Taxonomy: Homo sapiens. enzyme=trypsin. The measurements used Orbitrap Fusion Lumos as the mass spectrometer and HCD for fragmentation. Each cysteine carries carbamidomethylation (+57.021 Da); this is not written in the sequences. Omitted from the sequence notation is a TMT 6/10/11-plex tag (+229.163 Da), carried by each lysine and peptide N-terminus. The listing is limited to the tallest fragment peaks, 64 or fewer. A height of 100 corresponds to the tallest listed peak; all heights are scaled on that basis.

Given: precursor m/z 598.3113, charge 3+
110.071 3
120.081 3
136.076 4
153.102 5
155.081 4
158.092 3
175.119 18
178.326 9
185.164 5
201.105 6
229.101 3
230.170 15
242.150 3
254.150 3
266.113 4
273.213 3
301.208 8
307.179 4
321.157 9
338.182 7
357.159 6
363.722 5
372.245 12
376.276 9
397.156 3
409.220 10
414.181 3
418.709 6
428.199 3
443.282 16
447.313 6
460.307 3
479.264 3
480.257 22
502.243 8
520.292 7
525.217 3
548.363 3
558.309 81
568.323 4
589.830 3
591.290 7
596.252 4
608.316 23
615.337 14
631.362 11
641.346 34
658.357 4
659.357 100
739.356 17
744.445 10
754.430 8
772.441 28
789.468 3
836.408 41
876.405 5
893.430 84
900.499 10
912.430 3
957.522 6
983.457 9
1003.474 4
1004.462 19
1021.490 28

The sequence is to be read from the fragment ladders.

At charge 3+, a precursor m/z of 598.3113 gives a neutral mass of 1791.912 Da.

The y series is read from the C-terminus and starts from water plus a proton (19.018):
y1 175.119: +156.101 = R
y2 338.182: +163.063 = Y
y3 409.220: +71.038 = A
y4 480.257: +71.037 = A
y5 608.316: +128.059 = Q
y6 739.356: +131.040 = M
y7 836.408: +97.052 = P
y8 893.430: +57.022 = G
y9 1021.490: +128.060 = Q
From the final y ion to the full peptide (MH+): 771.43 = a gap that this step does not resolve

b series, reading in from the N-terminus, initial value a proton (1.007):
b1 301.208: +300.201 = A with the terminal +229.16
b2 372.245: +71.037 = A
b3 443.282: +71.037 = A
b4 558.309: +115.027 = D
b5 659.357: +101.048 = T
b6 772.441: +113.084 = L/I
b7 900.499: +128.058 = Q
b8 957.522: +57.023 = G

The match is the peptide AAADTLQGPMQAAYR. Its calculated mass is 1791.914 Da. Note that the steps do not separate L from I.

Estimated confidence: almost certain, 99%
Peak labels:
- 136.076: immonium Y
- 155.081: internal-GP
- 158.092: y1-NH3+
- 175.119: y1+
- 201.105: internal-PM-CO
- 229.101: internal-PM
- 230.170: whole tag
- 242.150: internal-LQ
- 273.213: a1+
- 301.208: b1+
- 321.157: y2-NH3+
- 338.182: y2+
- 357.159: internal-PMQ
- 372.245: b2+
- 409.220: y3+
- 414.181: internal-QGPM
- 418.709: y7++
- 428.199: internal-PMQA
- 443.282: b3+
- 480.257: y4+
- 558.309: b4+
- 591.290: y5-NH3+
- 608.316: y5+
- 631.362: a5+
- 641.346: b5-H2O+
- 659.357: b5+
- 739.356: y6+
- 744.445: a6+
- 754.430: b6-H2O+
- 772.441: b6+
- 836.408: y7+
- 876.405: y8-NH3+
- 893.430: y8+
- 900.499: b7+
- 957.522: b8+
- 1004.462: y9-NH3+
- 1021.490: y9+